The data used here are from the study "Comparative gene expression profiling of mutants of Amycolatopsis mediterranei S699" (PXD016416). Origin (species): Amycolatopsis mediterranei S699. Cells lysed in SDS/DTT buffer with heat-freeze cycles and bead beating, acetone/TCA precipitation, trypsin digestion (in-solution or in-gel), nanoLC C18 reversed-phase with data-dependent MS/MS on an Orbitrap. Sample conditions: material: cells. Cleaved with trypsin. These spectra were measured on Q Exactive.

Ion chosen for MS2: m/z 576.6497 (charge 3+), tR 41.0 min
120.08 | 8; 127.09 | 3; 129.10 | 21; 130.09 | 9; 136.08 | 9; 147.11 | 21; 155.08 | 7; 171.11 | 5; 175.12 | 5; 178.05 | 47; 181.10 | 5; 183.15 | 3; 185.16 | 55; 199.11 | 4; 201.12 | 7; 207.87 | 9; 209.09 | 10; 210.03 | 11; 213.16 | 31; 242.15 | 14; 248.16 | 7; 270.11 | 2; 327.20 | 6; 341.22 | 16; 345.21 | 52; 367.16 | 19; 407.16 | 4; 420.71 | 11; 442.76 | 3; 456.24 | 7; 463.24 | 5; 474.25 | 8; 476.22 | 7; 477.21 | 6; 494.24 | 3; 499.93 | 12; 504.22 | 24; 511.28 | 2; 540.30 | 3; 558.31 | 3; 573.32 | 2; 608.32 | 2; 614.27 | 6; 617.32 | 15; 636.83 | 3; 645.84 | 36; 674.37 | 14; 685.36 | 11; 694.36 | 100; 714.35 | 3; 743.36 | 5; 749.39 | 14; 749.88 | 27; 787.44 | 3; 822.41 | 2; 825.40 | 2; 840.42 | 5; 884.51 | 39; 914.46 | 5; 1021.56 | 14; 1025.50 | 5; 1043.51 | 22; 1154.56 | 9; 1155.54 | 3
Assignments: y1 +K at 147.11; y2 +T at 248.16; y3 +P at 345.21; y4 +E at 474.25; y5 +V at 573.32; y6 +T at 674.37; y8 +PI at 884.51; y8++ at 442.76; y9 +H at 1021.56; y9++ at 511.28; y11++ +PD at 617.32; y12++ +G at 645.84; y13++ +P at 694.36; b2 +VL at 213.16; b3 +Q at 341.22; y1-H2O at 129.10; y1-NH3 at 130.09; y3-H2O at 327.20; y4-H2O at 456.24; y11-H2O++ at 608.32; y12-H2O++ at 636.83; y13-H2O++ at 685.36; y14-H2O++ at 749.39; y14-NH3++ at 749.88; a2 at 185.16; internal PG-CO at 127.09; internal PG at 155.08; internal PT-CO at 171.11; internal PT-H2O at 181.10; internal PT at 199.11; internal TV at 201.12; internal LQ at 242.15; internal GPD at 270.11; internal PGPD at 367.16; internal GPDH at 407.16; internal PGPDH at 504.22; internal PITVE at 540.30
Match: VLQPGPDHPITVEPTK (99%)
PTMs: none | Formula: C78H126N20O24 | Error: +1.1 ppm | Explained intensity: 74% | Backbone bonds with an ion: 12 of 15 | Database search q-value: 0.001 | Protein match: DUF427 domain-containing protein (RAM_08210, A0A9R0NT49) | Taxon: Amycolatopsis mediterranei | Peptide ends: one end was not made by the enzyme